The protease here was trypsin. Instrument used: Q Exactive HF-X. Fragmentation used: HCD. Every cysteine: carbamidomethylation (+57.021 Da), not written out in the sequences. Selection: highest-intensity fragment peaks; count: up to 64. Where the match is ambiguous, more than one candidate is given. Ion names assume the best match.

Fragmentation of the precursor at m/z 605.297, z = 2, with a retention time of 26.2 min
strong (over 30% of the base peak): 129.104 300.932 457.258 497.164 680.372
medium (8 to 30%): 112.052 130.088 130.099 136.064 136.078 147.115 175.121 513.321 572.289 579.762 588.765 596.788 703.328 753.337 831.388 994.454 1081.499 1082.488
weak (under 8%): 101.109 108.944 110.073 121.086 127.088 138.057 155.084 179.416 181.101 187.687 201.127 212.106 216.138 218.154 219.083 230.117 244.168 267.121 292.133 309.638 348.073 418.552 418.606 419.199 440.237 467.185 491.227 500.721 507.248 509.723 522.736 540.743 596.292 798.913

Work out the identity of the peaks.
[(101.109, "a1"), (136.078, "immonium Y"), (175.121, "y1"), (216.138, "b2"), (457.258, "y4"), (509.723, "b9-17^2+"), (572.289, "y5"), (596.292, "precursor-18^2+"), (596.788, "precursor-17^2+"), (703.328, "y6"), (753.337, "b6"), (831.388, "y7"), (994.454, "y8")]

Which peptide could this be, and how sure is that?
{"KSYQMDPANR": "99%"}

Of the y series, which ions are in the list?
y1, y4, y5, y6, y7 and y8.

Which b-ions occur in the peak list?
b2 and b6.

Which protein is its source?
Delta-aminolevulinic acid dehydratase (hemB, A0A291KIZ4, Brochothrix thermosphacta), residues 223 to 232.

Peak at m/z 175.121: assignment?
m/z 175.121 corresponds to y1, i.e. the last residue (R), charge 1+.